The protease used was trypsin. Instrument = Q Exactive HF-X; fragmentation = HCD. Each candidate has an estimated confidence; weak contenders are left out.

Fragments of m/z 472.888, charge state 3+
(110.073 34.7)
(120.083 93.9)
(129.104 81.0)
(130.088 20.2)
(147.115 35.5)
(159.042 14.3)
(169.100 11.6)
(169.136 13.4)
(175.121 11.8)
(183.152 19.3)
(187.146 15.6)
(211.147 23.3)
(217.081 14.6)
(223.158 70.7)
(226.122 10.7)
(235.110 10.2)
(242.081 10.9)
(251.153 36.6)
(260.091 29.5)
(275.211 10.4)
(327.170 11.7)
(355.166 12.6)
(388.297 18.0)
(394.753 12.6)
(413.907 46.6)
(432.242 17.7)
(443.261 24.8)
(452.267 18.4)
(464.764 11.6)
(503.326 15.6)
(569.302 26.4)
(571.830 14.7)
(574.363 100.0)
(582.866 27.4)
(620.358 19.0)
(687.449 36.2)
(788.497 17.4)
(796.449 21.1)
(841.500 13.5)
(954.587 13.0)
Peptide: FDEENNVHWAR
Est. probability: 0.90
PTMs: none
Chemical formula: C62H85N19O20
Calculated monoisotopic mass: 1415.6218 Da
Cleavages seen: 3 of 10
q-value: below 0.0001
Precursor neutral mass: 1415.642 Da
Stretches of unproven order: F1-V7, W9-A10
Annotated peaks:
* 175.121 = y1
* 432.242 = y3
* 569.302 = y4
* 235.110 = a2
* 110.073 = immonium H
* 120.083 = immonium F